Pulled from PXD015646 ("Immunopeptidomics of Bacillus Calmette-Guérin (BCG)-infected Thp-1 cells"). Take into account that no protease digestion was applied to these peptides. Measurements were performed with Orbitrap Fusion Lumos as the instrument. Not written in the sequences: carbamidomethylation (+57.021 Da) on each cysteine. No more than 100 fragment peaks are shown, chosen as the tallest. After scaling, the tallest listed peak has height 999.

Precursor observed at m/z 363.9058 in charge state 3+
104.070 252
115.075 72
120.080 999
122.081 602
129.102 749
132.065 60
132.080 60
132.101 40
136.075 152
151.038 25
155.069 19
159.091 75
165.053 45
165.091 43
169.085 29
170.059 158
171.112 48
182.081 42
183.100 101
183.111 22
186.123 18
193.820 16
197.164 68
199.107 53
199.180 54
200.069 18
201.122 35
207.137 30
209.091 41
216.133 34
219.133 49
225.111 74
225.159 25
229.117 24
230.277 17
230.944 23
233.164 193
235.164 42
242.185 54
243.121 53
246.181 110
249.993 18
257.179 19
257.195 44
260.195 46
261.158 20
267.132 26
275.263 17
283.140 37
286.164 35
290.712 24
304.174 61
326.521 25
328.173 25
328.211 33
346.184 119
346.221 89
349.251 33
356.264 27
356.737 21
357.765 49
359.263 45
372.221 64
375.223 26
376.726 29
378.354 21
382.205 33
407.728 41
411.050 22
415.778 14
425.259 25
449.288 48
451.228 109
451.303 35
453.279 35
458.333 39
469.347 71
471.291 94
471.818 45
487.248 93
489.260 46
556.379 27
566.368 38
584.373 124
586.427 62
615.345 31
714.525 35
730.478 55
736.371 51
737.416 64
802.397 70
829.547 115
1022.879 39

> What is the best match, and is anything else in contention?
FIDKKVLKV, very high, 99%

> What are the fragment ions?
246.18 (y2); 359.26 (y3); 458.33 (y4); 586.43 (y5); 714.53 (y6); 357.77 (y6^2); 829.55 (y7); 471.82 (y8^2); 261.16 (b2); 349.25 (y6-NH3^2); 487.25 (b4-NH3); 615.35 (b5-NH3); 233.16 (a2); 356.26 (int KKV); 372.22 (int DKK); 469.35 (int KKVL); 471.29 (int DKKV); 120.08 (imm(F))

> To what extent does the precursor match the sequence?
m/z calculated: 363.9059. Resulting error: -0.2 ppm.

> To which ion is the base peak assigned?
m/z 120.080 is assigned as imm(F), that is, the immonium ion of phenylalanine.